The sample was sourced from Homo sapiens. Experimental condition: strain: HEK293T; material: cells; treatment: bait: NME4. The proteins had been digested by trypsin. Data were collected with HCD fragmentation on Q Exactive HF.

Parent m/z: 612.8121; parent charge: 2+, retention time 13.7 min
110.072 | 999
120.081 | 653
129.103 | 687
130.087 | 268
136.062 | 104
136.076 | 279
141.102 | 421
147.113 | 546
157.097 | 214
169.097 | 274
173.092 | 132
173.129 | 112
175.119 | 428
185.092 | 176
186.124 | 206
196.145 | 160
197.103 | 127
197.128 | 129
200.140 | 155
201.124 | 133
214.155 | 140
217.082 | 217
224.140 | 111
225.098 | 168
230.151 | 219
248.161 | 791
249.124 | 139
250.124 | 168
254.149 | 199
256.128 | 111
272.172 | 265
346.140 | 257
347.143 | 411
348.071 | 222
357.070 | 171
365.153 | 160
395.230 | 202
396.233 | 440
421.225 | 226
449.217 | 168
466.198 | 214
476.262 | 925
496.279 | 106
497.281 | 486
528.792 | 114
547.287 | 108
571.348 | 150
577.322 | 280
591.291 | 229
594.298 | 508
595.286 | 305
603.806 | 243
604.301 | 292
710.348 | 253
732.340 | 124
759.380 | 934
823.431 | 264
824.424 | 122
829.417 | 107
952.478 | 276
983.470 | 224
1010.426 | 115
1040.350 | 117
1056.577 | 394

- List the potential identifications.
  QLSHPAN(+0.98)FGPR, probability 0.99

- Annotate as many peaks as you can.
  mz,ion
110.07,immonium H
759.38,y(7)
476.26,y(4)
120.08,immonium F
175.12,y(1)
604.30,precursor-17(2+)
272.17,y(2)
603.81,precursor-18(2+)
591.29,y(5)
983.47,y(9)
449.22,b(4)-17
214.16,a(2)
224.14,b(2)-18